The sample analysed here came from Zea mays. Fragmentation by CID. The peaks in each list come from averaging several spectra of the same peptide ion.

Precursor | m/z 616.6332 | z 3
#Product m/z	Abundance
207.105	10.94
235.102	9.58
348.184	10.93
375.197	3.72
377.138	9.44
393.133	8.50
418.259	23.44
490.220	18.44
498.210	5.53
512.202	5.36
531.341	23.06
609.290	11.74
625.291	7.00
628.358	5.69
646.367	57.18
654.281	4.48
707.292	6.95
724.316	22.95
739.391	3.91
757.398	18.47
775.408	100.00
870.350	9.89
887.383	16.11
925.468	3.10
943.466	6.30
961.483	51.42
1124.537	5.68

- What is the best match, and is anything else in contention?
  AYLFNDYWEDIGTIK (near certain)

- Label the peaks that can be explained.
  - a2, 207.11
- b2, 235.10
- b3, 348.18
- internal-LFN, 375.20
- internal-FND, 377.14
- internal-NDY, 393.13
- y4, 418.26
- internal-LFND, 490.22
- y5, 531.34
- b5, 609.29
- y6-H2O, 628.36
- y6, 646.37
- b6-NH3, 707.29
- b6, 724.32
- y7-H2O, 757.40
- y7, 775.41
- b7-NH3, 870.35
- b7, 887.38
- y8-H2O, 943.47
- y8, 961.48
- y9, 1124.54

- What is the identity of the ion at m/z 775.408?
  The peak at m/z 775.408 is y7: the last 7 residues (EDIGTIK), charge 1+.

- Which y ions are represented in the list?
  y4, y5, y6, y7, y8 and y9.